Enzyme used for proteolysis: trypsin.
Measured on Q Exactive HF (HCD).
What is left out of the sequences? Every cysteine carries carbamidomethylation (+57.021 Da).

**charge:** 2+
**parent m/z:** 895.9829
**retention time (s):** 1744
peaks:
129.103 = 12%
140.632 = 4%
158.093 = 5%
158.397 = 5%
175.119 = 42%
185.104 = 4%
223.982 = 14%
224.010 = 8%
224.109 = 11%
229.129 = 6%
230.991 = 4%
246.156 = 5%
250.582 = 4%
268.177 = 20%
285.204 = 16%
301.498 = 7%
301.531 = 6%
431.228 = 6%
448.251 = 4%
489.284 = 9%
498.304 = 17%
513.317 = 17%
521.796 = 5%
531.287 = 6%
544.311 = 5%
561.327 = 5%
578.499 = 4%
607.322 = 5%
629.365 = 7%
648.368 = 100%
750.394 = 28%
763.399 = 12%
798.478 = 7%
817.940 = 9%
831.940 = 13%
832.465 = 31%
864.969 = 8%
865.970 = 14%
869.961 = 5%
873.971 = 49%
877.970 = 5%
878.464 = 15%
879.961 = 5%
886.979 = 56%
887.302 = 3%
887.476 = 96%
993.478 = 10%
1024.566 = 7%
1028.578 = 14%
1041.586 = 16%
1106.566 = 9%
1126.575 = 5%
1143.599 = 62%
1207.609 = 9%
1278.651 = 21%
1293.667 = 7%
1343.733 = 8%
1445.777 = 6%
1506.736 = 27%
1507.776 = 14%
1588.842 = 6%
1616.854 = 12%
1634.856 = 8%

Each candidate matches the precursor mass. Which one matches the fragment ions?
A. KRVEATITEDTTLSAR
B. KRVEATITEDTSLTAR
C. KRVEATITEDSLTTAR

C, KRVEATITEDSLTTAR.

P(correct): 0.99
Peak assignments:
ion	m/z
y1	175.12
y2	246.16
y4	448.25
y5	561.33
y6	648.37
y7	763.40
y9	993.48
y10	1106.57
y11	1207.61
y12	1278.65
y14	1506.74
y15 2+	831.94
b2	285.20
b4	513.32
b7	798.48
b9	1028.58
b10	1143.60
b12	1343.73
b15	1616.85
y1-NH3	158.09
y2-NH3	229.13
y4-NH3	431.23
y5-NH3	544.31
b2-NH3	268.18
b10-NH3	1126.58
precursor-H2O 2+	886.98
precursor-NH3 2+	887.48